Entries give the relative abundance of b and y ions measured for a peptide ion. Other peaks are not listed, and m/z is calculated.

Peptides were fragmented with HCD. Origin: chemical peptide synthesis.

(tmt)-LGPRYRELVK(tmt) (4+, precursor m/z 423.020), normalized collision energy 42
    324.870 : 7.0 [b6(3+)]
    327.218 : 14.0 [b4(2+)]
    343.254 : 27.0 [b1]
    367.884 : 8.0 [b7(3+)]
    376.276 : 100.0 [y1]
    400.276 : 47.0 [b2]
    405.578 : 2.0 [b8(3+)]
    408.750 : 5.0 [b5(2+)]
    437.290 : 1.0 [y5(2+)]
    449.608 : 4.0 [y9(3+)]
    475.344 : 33.0 [y2]
    486.801 : 2.0 [b6(2+)]
    497.328 : 2.0 [b3]
    518.821 : 12.0 [y6(2+)]
    551.322 : 3.0 [b7(2+)]
    588.428 : 3.0 [y3]
    607.864 : 1.0 [b8(2+)]
    717.471 : 4.0 [y4]
    816.493 : 2.0 [b5]

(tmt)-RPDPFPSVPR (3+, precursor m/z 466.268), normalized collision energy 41
    175.119 : 7.0 [y1]
    193.639 : 6.0 [b1(2+)]
    242.166 : 4.0 [b2(2+)]
    272.172 : 10.0 [y2]
    278.166 : 1.0 [y5(2+)]
    299.679 : 100.0 [b3(2+)]
    348.206 : 2.0 [b4(2+)]
    371.240 : 3.0 [y3]
    386.271 : 2.0 [b1]
    421.740 : 4.0 [b5(2+)]
    458.272 : 6.0 [y4]
    470.266 : 2.0 [b6(2+)]
    483.324 : 2.0 [b2]
    513.782 : 2.0 [b7(2+)]
    555.325 : 21.0 [y5]
    598.351 : 5.0 [b3]
    702.393 : 2.0 [y6]
    799.446 : 22.0 [y7]

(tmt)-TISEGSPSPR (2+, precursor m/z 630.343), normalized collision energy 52
    175.119 : 65.9 [y1]
    272.172 : 45.5 [y2]
    331.218 : 100.0 [b1]
    359.204 : 6.8 [y3]
    444.302 : 54.5 [b2]
    456.257 : 27.3 [y4]
    531.334 : 47.7 [b3]
    543.289 : 6.8 [y5]
    600.310 : 34.1 [y6]
    660.377 : 43.2 [b4]
    717.398 : 63.6 [b5]
    729.353 : 4.5 [y7]
    804.430 : 25.0 [b6]
    816.385 : 11.4 [y8]
    929.469 : 4.5 [y9]

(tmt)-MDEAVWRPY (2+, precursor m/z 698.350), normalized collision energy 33
    279.134 : 45.0 [y2]
    361.211 : 11.0 [b1]
    435.235 : 5.0 [y3]
    476.238 : 36.0 [b2]
    559.287 : 100.0 [b7(2+)]
    605.280 : 16.0 [b3]
    607.813 : 7.0 [b8(2+)]
    621.314 : 7.0 [y4]
    676.317 : 26.0 [b4]
    720.383 : 4.0 [y5]
    775.386 : 42.0 [b5]
    791.420 : 14.0 [y6]
    920.462 : 23.0 [y7]
    961.465 : 10.0 [b6]
    1035.489 : 10.0 [y8]

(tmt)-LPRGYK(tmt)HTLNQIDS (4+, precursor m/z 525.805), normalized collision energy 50
    106.050 : 49.0 [y1]
    221.077 : 38.8 [y2]
    298.708 : 19.4 [b3(2+)]
    327.218 : 6.1 [b4(2+)]
    343.254 : 86.7 [b1]
    391.922 : 79.6 [b6(3+)]
    408.750 : 5.1 [b5(2+)]
    437.608 : 100.0 [b7(3+)]
    471.291 : 38.8 [b8(3+)]
    508.985 : 21.4 [b9(3+)]
    547.000 : 58.2 [b10(3+)]
    587.379 : 12.2 [b6(2+)]
    589.686 : 8.2 [b11(3+)]
    627.381 : 7.1 [b12(3+)]
    655.909 : 9.2 [b7(2+)]
    706.432 : 8.2 [b8(2+)]
    816.493 : 8.2 [b5]
    819.996 : 10.2 [b10(2+)]

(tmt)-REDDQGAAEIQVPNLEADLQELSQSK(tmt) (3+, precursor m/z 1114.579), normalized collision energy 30
    315.674 : 1.0 [b3(2+)]
    373.188 : 2.0 [b4(2+)]
    376.276 : 11.0 [y1]
    386.271 : 2.0 [b1]
    437.217 : 1.0 [b5(2+)]
    463.308 : 20.0 [y2]
    501.246 : 2.0 [b7(2+)]
    515.314 : 1.0 [b2]
    536.765 : 3.0 [b8(2+)]
    591.366 : 14.0 [y3]
    601.286 : 26.0 [b9(2+)]
    630.341 : 10.0 [b3]
    657.828 : 19.0 [b10(2+)]
    678.398 : 37.0 [y4]
    721.857 : 100.0 [b11(2+)]
    745.368 : 20.0 [b4]
    771.391 : 68.0 [b12(2+)]
    791.482 : 23.0 [y5]
    819.918 : 2.0 [b13(2+)]
    873.426 : 2.0 [b5]
    876.939 : 10.0 [b14(2+)]
    900.981 : 24.0 [y14(2+)]
    920.525 : 25.0 [y6]
    930.448 : 1.0 [b6]
    933.481 : 8.0 [b15(2+)]
    950.515 : 4.0 [y15(2+)]
    998.003 : 14.0 [b16(2+)]
    1001.485 : 4.0 [b7]
    1014.544 : 1.0 [y16(2+)]
    1033.521 : 6.0 [b17(2+)]
    1048.584 : 20.0 [y7]
    1072.522 : 5.0 [b8]
    1091.035 : 22.0 [b18(2+)]
    1147.577 : 7.0 [b19(2+)]
    1161.668 : 16.0 [y8]
    1201.565 : 12.0 [b9]
    1211.606 : 7.0 [b20(2+)]
    1276.127 : 8.0 [b21(2+)]
    1314.649 : 9.0 [b10]
    1332.669 : 4.0 [b22(2+)]
    1347.732 : 14.0 [y10]
    1376.185 : 2.0 [b23(2+)]
    1442.707 : 10.0 [b11]
    1476.774 : 7.0 [y11]
    1541.776 : 23.0 [b12]
    1589.858 : 2.0 [y12]
    1703.901 : 1.0 [y13]
    1800.954 : 18.0 [y14]

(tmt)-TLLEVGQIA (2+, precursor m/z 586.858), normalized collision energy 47
    203.139 : 7.0 [y2]
    331.218 : 35.0 [b1]
    444.302 : 65.0 [b2]
    557.386 : 57.0 [b3]
    686.429 : 100.0 [b4]
    785.497 : 11.0 [b5]
    842.518 : 9.0 [b6]
    970.577 : 1.0 [b7]

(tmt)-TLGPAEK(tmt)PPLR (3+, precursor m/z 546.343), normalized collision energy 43
    175.119 : 100.0 [y1]
    241.658 : 2.0 [y4(2+)]
    288.203 : 3.0 [y2]
    331.218 : 64.0 [b1]
    385.256 : 12.0 [y3]
    420.287 : 30.0 [y5(2+)]
    444.302 : 33.0 [b2]
    482.309 : 71.0 [y4]
    484.808 : 3.0 [y6(2+)]
    501.323 : 73.0 [b3]
    520.327 : 2.0 [y7(2+)]
    568.853 : 23.0 [y8(2+)]
    578.361 : 68.0 [b7(2+)]
    597.364 : 40.0 [y9(2+)]
    598.376 : 6.0 [b4]
    626.887 : 9.0 [b8(2+)]
    653.906 : 23.0 [y10(2+)]
    669.413 : 20.0 [b5]
    731.955 : 10.0 [b10(2+)]
    798.456 : 26.0 [b6]
    839.566 : 9.0 [y5]
    968.609 : 4.0 [y6]
    1136.699 : 9.0 [y8]
    1193.720 : 12.0 [y9]
    1306.804 : 5.0 [y10]

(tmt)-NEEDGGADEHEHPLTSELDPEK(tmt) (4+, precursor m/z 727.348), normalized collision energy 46
    301.689 : 29.0 [y3(2+)]
    344.213 : 21.0 [b1]
    376.276 : 100.0 [y1]
    473.256 : 27.0 [b2]
    505.318 : 72.0 [y2]
    574.306 : 4.0 [y8(2+)]
    602.371 : 78.0 [y3]
    642.271 : 13.0 [b10(2+)]
    706.792 : 15.0 [b11(2+)]
    717.325 : 29.0 [b4]
    774.347 : 6.0 [b5]
    775.321 : 10.0 [b12(2+)]
    823.848 : 1.0 [b13(2+)]
    831.368 : 15.0 [b6]
    902.405 : 6.0 [b7]
    945.476 : 2.0 [y14(2+)]
    1017.432 : 27.0 [b8]
    1146.475 : 22.0 [b9]
    1283.534 : 3.0 [b10]
    1412.576 : 2.0 [b11]

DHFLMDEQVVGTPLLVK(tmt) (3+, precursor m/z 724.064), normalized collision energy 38
    253.093 : 42.0 [b2]
    376.276 : 88.0 [y1]
    399.786 : 14.0 [y5(2+)]
    400.162 : 61.0 [b3]
    444.681 : 8.0 [b7(2+)]
    475.344 : 100.0 [y2]
    508.711 : 6.0 [b8(2+)]
    513.246 : 39.0 [b4]
    558.245 : 4.0 [b9(2+)]
    588.428 : 75.0 [y3]
    644.286 : 23.0 [b5]
    701.512 : 27.0 [y4]
    759.313 : 28.0 [b6]
    798.565 : 74.0 [y5]
    888.356 : 26.0 [b7]
    899.613 : 3.0 [y6]
    956.634 : 15.0 [y7]
    1016.414 : 52.0 [b8]
    1055.703 : 3.0 [y8]
    1115.483 : 22.0 [b9]
    1214.551 : 6.0 [b10]

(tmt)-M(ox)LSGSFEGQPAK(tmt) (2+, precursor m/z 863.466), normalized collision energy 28
    376.276 : 37.0 [y1]
    377.206 : 22.0 [b1]
    447.313 : 3.0 [y2]
    490.290 : 11.0 [b2]
    544.366 : 100.0 [y3]
    577.322 : 9.0 [b3]
    634.343 : 4.0 [b4]
    672.424 : 5.0 [y4]
    721.375 : 7.0 [b5]
    729.446 : 34.0 [y5]
    858.488 : 11.0 [y6]
    868.444 : 7.0 [b6]
    997.486 : 13.0 [b7]
    1005.557 : 8.0 [y7]
    1054.508 : 2.0 [b8]
    1092.589 : 5.0 [y8]
    1149.610 : 10.0 [y9]
    1182.566 : 18.0 [b9]
    1236.642 : 12.0 [y10]
    1349.726 : 7.0 [y11]